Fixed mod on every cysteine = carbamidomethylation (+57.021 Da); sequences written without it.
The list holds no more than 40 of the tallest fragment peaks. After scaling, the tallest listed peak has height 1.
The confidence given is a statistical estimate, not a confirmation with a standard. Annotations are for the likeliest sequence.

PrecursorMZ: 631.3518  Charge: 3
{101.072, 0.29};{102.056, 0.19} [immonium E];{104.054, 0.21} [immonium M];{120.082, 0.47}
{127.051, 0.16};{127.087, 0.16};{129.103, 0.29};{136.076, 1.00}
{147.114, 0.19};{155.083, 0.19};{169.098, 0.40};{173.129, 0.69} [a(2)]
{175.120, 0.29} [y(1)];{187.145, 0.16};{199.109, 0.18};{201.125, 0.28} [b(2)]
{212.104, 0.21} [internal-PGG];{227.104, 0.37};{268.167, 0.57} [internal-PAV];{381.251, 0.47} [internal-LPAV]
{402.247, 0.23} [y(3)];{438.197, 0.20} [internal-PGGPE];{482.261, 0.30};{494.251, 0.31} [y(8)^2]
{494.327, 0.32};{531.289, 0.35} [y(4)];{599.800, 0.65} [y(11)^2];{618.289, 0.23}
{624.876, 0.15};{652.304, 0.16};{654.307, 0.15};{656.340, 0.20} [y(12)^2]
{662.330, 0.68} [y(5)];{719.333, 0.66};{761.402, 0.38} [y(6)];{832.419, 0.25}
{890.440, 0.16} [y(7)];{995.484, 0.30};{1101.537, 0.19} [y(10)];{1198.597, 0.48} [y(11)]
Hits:
1. SLPAVLLPGGPEVMELNR (confidence 99%)
PTMs: none; Chemical formula: C84H142N22O25S; Theoretical neutral mass: 1891.0237 Da; Precursor error: +5.2 ppm; Bonds covered: 11 of 17; Protein match: Rho guanine nucleotide exchange factor 28 (ARHGEF28, Q8N1W1); Species: Homo sapiens; Neutral mass: 1891.034 Da; Order not fixed by the main ion series: S1-L2, P3-L6, L16-N17

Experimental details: The origin of the sample is Homo sapiens. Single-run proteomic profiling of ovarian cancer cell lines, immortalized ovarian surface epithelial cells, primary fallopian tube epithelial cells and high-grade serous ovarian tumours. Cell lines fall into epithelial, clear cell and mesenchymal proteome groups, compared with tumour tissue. Sample conditions: material: cell line; strain: TYKNU. Peptides were produced with trypsin as the protease. Ions fragmented via HCD.